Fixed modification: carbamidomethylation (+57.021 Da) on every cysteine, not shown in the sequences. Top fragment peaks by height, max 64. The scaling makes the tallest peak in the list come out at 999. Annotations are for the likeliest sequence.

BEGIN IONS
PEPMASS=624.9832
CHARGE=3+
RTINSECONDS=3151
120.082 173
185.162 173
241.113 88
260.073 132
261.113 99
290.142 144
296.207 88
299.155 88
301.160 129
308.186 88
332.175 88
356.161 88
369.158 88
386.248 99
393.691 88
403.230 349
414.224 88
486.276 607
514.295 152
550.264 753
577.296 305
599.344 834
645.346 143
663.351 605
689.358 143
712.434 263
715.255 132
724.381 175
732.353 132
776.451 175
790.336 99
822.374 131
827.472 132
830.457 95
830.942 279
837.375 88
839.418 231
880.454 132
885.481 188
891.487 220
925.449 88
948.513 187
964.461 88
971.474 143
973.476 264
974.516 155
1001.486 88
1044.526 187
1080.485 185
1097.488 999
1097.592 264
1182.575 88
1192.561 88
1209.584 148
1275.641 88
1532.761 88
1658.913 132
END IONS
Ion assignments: 290.14 y2, 403.23 y3, 550.26 y4, 663.35 y5, 332.18 y5++, 577.30 b5, 925.45 b8, 1097.49 b10, 645.35 y5-H2O, 712.43 y6-CH4SO, 964.46 b9-H2O, 1192.56 b11-H2O, 120.08 Imm-F
Matches:
#1 KGDIYFNSGDLLM[Oxidation]IDR (90%)
Modifications: oxidation on M13 | Monoisotopic mass: 1871.9087 Da | Error: +10.1 ppm | Backbone bonds with an ion: 7 of 15 | From protein: Long-chain fatty acid transport protein 2 (Slc27a2, O35488)

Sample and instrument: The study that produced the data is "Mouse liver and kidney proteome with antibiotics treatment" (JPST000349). Sample: Mus musculus. Cleavage enzyme: trypsin. Data were collected on TripleTOF 5600.